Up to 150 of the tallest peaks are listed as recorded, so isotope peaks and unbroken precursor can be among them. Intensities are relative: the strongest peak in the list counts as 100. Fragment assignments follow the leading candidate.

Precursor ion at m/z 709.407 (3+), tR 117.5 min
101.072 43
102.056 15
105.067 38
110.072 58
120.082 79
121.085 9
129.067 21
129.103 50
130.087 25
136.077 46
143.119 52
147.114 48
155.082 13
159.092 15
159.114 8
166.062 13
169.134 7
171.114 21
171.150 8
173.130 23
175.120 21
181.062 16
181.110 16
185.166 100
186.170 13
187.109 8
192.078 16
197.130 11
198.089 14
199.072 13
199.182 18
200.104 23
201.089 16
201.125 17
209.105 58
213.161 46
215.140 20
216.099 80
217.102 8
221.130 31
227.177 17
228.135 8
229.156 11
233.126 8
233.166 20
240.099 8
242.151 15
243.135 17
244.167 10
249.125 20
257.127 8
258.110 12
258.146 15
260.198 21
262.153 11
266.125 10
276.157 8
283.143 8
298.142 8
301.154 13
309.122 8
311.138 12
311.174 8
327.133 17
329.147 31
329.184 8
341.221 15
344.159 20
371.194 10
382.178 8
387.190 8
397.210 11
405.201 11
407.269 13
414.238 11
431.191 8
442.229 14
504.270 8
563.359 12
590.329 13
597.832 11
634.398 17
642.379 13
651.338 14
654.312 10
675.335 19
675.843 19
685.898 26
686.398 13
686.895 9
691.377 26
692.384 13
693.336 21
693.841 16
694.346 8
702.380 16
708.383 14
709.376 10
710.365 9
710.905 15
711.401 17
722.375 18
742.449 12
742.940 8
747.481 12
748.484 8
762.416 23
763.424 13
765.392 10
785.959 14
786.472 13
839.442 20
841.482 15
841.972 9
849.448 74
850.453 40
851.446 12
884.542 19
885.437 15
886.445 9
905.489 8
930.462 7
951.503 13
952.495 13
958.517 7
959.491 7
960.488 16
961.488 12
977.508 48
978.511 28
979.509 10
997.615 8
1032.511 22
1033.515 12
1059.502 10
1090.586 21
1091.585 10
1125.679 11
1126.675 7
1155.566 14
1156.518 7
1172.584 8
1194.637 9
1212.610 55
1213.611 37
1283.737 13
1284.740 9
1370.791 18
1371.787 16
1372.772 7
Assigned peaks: y1 147.114; y2 260.198; y3 407.269; y5 563.359; y6 634.398; y7 747.481; y8 884.542; y11 1125.679; y13++ 642.379; y14 1370.791; y14++ 685.898; y15++ 742.449; y16++ 785.959; b2 213.161; y1-H2O 129.103; y1-NH3 130.087; y17-NH3++ 841.482; a2 185.166; internal-GTG-H2O 198.089; internal-GTG 216.099; internal-AGV 228.135; internal-GAL 242.151; internal-LSG 258.146; internal-QSL-H2O 311.174; internal-QSL 329.184; internal-LAGV 341.221; internal-SQQ 344.159; internal-SQQS 431.191; immonium Q 101.072; immonium H 110.072; immonium F 120.082; immonium F isotope 121.085; a2 isotope 186.170; internal-GTG isotope 217.102; y14++ isotope 686.398; y14++ 2nd isotope 686.895; y7 isotope 748.484; y11 isotope 1126.675; y14 isotope 1371.787
Top hit: IVSQQSLSGTGALHLAGVFIK
Conf.: almost certain, 99%
Modifications: none
Explained intensity: 34%
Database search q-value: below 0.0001
Protein's organism: Candida albicans
Measured neutral mass: 2125.199 Da
Order taken from the database: I1-V2, S3-Q5, G9-T10, G11-L13, G17-V18
Likely interfering peptide: AGAELQSATSAAVSR/2 at m/z 709.87, with b2 129.067; y1 175.120; b3 200.104; y2 262.153; b4 329.147; y6 590.329; y7 691.377; y8 762.416; y9 849.448; y10 977.508; y11 1090.586

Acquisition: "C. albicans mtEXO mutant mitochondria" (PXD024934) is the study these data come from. Taxonomy: Candida albicans. Experimental condition: material: isolated mitochondria; extract: FASP trypsin digest. Proteins were subjected to digestion with trypsin. MS instrument: LTQ Orbitrap Elite | fragmentation: HCD.